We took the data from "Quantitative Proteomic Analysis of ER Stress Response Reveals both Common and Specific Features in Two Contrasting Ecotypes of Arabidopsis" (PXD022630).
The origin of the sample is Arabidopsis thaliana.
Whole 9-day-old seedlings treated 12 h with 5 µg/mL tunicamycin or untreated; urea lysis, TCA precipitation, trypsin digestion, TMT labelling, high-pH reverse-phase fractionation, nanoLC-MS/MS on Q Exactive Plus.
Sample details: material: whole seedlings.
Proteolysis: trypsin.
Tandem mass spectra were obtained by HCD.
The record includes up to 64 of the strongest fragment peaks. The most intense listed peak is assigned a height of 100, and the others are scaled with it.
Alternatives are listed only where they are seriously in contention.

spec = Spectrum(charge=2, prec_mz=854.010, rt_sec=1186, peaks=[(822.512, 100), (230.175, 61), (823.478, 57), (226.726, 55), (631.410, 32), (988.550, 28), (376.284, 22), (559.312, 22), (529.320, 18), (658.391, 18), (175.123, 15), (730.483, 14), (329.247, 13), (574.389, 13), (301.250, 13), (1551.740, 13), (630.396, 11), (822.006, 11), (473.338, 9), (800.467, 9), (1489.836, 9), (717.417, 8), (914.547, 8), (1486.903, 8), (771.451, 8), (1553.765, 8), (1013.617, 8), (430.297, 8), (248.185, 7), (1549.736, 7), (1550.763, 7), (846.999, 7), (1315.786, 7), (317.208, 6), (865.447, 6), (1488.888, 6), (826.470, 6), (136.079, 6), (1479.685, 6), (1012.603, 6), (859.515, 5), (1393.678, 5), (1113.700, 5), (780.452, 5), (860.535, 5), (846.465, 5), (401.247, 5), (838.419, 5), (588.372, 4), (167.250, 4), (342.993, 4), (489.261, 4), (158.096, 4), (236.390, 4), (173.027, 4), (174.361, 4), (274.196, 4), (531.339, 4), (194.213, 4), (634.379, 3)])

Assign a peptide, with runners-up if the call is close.
[TMT6plex]-VTTGEM[Oxidation]IVGPTK[TMT6plex], probability 99%

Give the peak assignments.
  230.175 whole tag
  301.250 a1
  329.247 b1
  376.284 y1
  430.297 b2
  531.339 b3
  574.389 y3
  588.372 b4
  631.410 y4
  717.417 b5
  730.483 y5
  822.006 parent-CH4SO++
  1012.603 b8-CH4SO